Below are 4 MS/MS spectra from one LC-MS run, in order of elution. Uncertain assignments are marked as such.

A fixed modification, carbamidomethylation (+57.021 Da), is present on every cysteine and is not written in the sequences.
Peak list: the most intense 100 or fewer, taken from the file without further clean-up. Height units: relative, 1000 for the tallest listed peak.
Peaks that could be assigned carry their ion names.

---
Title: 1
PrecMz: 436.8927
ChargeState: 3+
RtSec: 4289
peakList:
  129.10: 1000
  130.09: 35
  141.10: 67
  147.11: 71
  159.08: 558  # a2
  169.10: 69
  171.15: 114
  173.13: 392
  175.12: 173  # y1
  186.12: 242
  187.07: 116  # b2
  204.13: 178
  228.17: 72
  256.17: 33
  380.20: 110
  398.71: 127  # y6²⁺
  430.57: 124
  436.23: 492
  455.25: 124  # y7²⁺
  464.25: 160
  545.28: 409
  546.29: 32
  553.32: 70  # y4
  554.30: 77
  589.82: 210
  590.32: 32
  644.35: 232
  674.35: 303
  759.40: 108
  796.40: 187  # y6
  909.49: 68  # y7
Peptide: DANVIN(deam)QHIQR (toss-up); alternatively DANVINQHIQ(deam)R (long shot); alternatively DANVINQ(deam)HIQR (long shot)
These differ only in where the modification sits.
Source protein: Large ribosomal subunit protein uL15 (rplO, Q88QL6) | Residues: 97-107 | Species: Pseudomonas putida

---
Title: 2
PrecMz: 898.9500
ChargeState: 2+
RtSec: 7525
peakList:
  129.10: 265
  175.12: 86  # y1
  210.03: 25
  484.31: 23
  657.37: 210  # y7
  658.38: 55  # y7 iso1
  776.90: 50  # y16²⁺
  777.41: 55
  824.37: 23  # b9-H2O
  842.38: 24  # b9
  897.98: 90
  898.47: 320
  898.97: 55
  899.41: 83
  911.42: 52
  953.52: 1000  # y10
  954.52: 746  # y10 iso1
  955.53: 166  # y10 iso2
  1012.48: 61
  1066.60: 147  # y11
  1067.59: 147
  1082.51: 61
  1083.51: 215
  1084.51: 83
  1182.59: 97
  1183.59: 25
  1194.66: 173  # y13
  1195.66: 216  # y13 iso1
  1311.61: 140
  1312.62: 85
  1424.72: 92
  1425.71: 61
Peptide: GGQGDWGALPAQPVASGAR at M+2 (very likely)
Cleavages seen: 6 of 18 | Source protein: Magnesium chelatase, subunit ChII (PP_3506, Q88H59) | Residues: 309-327 | Species: Pseudomonas putida

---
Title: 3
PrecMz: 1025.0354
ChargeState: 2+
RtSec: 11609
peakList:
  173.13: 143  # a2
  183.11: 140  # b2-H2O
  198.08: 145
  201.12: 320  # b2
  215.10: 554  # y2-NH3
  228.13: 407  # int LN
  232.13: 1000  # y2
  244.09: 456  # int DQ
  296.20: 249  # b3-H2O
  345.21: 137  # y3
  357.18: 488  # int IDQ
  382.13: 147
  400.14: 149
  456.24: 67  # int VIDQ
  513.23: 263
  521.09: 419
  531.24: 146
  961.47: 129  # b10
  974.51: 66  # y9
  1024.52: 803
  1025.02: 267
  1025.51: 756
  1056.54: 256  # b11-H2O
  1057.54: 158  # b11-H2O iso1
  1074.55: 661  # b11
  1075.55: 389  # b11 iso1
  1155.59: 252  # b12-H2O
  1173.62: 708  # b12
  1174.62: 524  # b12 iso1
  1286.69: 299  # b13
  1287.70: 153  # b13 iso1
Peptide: VTLSTTM(ox)GPGLVIDQSSLNV at M+1 (very likely)
Cleavages seen: 7 of 19 | Source protein: Large ribosomal subunit protein uL1 (rplA, Q88QP4) | Residues: 212-231 | Species: Pseudomonas putida

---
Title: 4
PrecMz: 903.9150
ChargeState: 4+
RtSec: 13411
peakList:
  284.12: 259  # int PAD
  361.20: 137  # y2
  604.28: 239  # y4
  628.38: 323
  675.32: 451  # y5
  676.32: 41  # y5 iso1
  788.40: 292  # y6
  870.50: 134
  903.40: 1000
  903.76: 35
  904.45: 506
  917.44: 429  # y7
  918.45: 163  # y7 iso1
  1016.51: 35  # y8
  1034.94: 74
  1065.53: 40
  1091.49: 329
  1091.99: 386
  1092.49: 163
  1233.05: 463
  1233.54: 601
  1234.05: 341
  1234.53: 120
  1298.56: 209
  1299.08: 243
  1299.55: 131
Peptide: AIYWN(-nh3)DDDKGTTYREEEIPADMVELANEWR (long shot)

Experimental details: The sample originates from Pseudomonas putida KT2440. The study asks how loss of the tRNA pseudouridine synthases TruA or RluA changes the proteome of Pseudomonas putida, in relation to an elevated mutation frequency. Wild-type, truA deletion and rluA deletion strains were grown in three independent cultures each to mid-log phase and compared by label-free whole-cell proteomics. Digestion: trypsin. Instrument = LTQ Orbitrap XL.